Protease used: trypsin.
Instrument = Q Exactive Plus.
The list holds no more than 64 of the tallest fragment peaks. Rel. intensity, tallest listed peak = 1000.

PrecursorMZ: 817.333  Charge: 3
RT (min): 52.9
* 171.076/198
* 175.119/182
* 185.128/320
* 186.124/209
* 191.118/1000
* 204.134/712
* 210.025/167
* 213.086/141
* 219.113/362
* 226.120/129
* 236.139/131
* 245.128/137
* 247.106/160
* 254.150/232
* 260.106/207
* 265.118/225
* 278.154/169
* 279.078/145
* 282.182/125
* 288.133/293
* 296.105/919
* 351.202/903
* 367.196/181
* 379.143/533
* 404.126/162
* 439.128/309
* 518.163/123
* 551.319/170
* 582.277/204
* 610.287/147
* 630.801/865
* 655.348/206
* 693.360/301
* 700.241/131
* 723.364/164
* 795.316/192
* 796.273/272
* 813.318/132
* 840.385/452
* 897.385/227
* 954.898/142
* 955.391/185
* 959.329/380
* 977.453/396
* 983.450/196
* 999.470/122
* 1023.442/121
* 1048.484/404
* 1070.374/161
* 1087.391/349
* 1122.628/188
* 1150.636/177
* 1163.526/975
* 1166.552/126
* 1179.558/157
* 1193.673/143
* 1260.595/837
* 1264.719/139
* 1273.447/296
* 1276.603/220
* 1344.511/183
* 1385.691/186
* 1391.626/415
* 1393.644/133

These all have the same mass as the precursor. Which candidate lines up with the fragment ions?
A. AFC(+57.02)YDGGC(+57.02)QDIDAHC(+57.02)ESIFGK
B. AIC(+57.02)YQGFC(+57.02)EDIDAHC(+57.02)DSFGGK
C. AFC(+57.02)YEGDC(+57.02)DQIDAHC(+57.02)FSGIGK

Option A, AFC(+57.02)YDGGC(+57.02)QDIDAHC(+57.02)ESIFGK.

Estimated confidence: 99%
Peaks accounted for: {"204.134": "y2", "351.202": "y3", "551.319": "y5", "840.385": "y7", "977.453": "y8", "1048.484": "y9", "1163.526": "y10", "1276.603": "y11", "1391.626": "y12", "897.385": "y16 2+", "954.898": "y17 2+", "219.113": "b2", "379.143": "b3", "186.124": "y2-H2O", "191.118": "a2", "404.126": "int(C(+57.02)QD)", "439.128": "int(C(+57.02)YD)", "955.391": "y17 2+ iso1"}